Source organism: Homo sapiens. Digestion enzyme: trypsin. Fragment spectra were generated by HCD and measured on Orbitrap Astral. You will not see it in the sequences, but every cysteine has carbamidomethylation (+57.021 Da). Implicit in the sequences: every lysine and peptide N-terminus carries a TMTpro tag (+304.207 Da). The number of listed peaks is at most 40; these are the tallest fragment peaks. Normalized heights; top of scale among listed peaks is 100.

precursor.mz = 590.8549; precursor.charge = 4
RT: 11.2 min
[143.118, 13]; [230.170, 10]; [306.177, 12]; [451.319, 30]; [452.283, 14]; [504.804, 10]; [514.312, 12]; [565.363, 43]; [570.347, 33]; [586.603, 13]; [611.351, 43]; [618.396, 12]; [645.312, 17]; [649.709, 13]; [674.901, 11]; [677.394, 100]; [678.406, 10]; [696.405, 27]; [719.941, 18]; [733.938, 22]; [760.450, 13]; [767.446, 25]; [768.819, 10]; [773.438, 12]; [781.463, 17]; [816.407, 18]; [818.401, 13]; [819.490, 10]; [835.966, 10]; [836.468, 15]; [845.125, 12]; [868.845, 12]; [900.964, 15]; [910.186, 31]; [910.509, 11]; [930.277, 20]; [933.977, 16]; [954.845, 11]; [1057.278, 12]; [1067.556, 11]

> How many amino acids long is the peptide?
Peptide length = 13 residues.

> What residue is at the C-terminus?
K, that is, lysine.

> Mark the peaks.
y2(2+) at 306.18, y1 at 451.32, b4-H2O(2+) at 504.80, b5(2+) at 570.35, precursor-NH3(4+) at 586.60, y2 at 611.35, b7(2+) at 677.39, b8(2+) at 733.94, y4 at 781.46

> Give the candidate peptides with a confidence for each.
{"SKDSLVDIIGICK": "99%"}

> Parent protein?
Replication protein A 70 kDa DNA-binding subunit (RPA1, P27694), residues 312 to 324.

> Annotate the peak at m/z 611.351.
The peak at m/z 611.351 is assigned to y2, which represents the last 2 residues (CK), charge 1+.